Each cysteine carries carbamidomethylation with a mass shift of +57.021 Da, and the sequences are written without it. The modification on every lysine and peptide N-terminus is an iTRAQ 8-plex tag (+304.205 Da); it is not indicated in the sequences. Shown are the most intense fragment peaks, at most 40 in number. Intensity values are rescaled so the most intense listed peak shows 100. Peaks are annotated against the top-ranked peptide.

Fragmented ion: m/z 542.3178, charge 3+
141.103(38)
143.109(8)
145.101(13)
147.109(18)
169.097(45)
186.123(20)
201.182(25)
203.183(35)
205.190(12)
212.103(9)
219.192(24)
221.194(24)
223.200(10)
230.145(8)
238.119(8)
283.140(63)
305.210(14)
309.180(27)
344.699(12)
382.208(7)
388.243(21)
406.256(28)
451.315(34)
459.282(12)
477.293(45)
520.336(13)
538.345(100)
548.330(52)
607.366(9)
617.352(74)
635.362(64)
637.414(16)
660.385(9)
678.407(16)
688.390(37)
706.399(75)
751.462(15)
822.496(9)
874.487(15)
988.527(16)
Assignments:
451.315 → y1 +K
538.345 → y2 +S
637.414 → y3 +V
751.462 → y4 +N
822.496 → y5 +A
406.256 → b1 +T
477.293 → b2 +A
548.330 → b3 +A
635.362 → b4 +S
706.399 → b5 +A
874.487 → b7 +PA
988.527 → b8 +N
459.282 → b2-H2O
617.352 → b4-H2O
688.390 → b5-H2O
520.336 → a3
607.366 → a4
678.407 → a5
169.097 → internal AP
283.140 → internal PAN
382.208 → internal PANV
305.210 → cleaved tag
First choice: TAASAPANVSK
Chance of being right: 99%
Modifications: only the fixed ones
Theoretical neutral mass: 1623.9405 Da
Precursor error: -5.5 ppm
Backbone bonds with an ion: 10 of 10
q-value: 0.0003
From protein: RALBP1 associated Eps domain containing 1 (REPS1, A0A452FPD2)
Taxon: Capra hircus
Precursor neutral mass: 1623.932 Da

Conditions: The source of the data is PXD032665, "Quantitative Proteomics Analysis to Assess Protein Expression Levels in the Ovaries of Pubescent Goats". The sample was obtained from Capra hircus. Sample details: strain: Anhui white goat; material: ovary; itraq mix: prepubertal and pubertal ovaries. Protein cleavage by trypsin. Spectra were acquired on Q Exactive HF.